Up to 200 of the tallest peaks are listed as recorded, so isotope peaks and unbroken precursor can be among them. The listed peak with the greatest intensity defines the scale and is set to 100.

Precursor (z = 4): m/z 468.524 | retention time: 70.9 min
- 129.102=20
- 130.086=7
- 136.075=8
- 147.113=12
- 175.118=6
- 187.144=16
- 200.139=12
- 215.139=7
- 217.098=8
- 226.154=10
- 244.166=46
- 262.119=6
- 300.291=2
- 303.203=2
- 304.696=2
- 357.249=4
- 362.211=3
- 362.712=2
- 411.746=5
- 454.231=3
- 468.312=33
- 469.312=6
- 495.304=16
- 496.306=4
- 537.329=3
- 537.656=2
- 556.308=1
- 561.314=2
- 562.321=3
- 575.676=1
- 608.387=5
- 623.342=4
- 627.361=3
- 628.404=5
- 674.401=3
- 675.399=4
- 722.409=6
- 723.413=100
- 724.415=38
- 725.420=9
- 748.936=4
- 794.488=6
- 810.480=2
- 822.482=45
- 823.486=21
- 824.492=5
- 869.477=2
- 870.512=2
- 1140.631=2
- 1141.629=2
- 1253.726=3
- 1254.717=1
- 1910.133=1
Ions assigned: 147.11: y1; 244.17: y2; 357.25: y3; 628.40: y6; 748.94: y13^2; 537.33: y14^3; 262.12: b2; 129.10: y1-18; 130.09: y1-17; 226.15: y2-18
Best match: FNINDRIKELGTLIPK (highly likely, 90%)
Mods: none
Share of listed intensity explained: 22%
Cleavages seen: 6 of 15
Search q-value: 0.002
Measured neutral mass: 1870.067 Da

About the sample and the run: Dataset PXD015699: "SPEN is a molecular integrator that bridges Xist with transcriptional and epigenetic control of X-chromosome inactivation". Organism of origin: Mus musculus. Peptides were produced with trypsin as the protease. Run on Q Exactive HF-X, fragmented with HCD.